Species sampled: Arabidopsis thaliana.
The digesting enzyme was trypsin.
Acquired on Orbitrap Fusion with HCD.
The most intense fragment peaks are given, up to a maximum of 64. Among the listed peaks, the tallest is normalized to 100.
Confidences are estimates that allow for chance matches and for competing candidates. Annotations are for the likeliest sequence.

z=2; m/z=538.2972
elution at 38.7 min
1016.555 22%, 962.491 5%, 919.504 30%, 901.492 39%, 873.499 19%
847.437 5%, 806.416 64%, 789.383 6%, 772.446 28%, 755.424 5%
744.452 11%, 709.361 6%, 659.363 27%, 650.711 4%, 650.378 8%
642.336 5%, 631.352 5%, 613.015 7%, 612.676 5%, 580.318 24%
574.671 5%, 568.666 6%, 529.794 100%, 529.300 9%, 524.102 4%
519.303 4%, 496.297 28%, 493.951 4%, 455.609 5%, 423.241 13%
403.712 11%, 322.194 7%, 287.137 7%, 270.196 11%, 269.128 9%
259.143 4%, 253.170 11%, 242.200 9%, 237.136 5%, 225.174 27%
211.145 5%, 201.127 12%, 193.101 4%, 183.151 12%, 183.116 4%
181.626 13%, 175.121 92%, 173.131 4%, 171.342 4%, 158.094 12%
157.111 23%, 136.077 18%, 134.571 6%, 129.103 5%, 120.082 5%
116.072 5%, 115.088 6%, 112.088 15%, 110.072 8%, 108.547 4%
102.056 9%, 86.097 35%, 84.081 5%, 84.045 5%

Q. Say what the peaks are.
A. 175.12 [y1], 580.32 [y4], 709.36 [y5], 806.42 [y6], 403.71 [y6++], 919.50 [y7], 270.20 [b2], 496.30 [b4], 659.36 [b5], 772.45 [b6], 901.49 [b7], 157.11 [y1-H2O], 158.09 [y1-NH3], 287.14 [y2-NH3], 789.38 [y6-NH3], 253.17 [b2-NH3], 642.34 [b5-NH3], 755.42 [b6-NH3], 242.20 [a2], 744.45 [a6], 873.50 [a7], 529.30 [precursor-H2O++], 529.79 [precursor-NH3++], 84.05 [Imm-E-H2O], 86.10 [Imm-L/I], 102.06 [Imm-E], 112.09 [Imm-R-NH3], 136.08 [Imm-Y]

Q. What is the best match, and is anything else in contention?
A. {"RLPEYLER": "99%"}

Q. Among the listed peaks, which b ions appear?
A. b2, b4, b5, b6 and b7.

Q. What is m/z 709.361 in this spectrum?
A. The ion observed at m/z 709.361 is y5. It represents the last 5 residues (EYLER), charge 1+.

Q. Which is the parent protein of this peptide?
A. Probable inactive ATP-dependent zinc metalloprotease FTSHI 2, chloroplastic (FTSHI2, A8MPR5), residues 396 to 403 (shared; other genes: 3).